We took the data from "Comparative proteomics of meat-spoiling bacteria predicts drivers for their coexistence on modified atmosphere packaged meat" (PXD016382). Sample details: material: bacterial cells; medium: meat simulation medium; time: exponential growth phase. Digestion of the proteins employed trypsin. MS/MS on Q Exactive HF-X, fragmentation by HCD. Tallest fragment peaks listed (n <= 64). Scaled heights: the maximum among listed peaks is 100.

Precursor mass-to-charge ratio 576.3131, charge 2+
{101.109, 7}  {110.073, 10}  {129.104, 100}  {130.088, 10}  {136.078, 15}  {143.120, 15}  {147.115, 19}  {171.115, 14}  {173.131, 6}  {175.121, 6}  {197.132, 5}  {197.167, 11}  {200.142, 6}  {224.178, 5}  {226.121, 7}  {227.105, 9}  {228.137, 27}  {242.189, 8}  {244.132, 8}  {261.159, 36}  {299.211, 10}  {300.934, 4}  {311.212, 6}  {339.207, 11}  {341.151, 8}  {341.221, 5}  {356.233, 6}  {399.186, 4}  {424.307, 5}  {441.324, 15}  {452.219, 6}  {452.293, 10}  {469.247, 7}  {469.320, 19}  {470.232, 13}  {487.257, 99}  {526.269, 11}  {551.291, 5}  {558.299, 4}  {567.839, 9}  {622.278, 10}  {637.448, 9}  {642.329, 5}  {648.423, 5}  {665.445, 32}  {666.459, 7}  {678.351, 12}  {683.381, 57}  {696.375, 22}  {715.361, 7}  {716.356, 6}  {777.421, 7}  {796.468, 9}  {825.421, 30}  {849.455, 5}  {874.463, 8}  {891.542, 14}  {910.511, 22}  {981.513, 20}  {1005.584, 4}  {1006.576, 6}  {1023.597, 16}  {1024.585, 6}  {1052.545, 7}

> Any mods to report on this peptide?
None.

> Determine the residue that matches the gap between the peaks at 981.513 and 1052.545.
The difference is 71.032, which corresponds to alanine (A), residue mass 71.037.

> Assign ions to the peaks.
y1 at 175.121, y4 at 526.269, y6 at 696.375, y7 at 825.421, y9 at 981.513, y10 at 1052.545, b2 at 171.115, b3 at 228.137, a2 at 143.120, a3 at 200.142, Y immonium at 136.078

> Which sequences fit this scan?
VAGVEGISYTR, 0.99
Further peaks fit a co-eluting peptide: KLNLPVPENK [z=2] - y1 at 147.115, b2 at 242.189, y2 at 261.159, b3 at 356.233, b4 at 469.320, y4 at 487.257, b6 at 665.445, y6 at 683.381, y7 at 796.468, b8 at 891.542, y8 at 910.511, b9 at 1005.584, y9 at 1023.597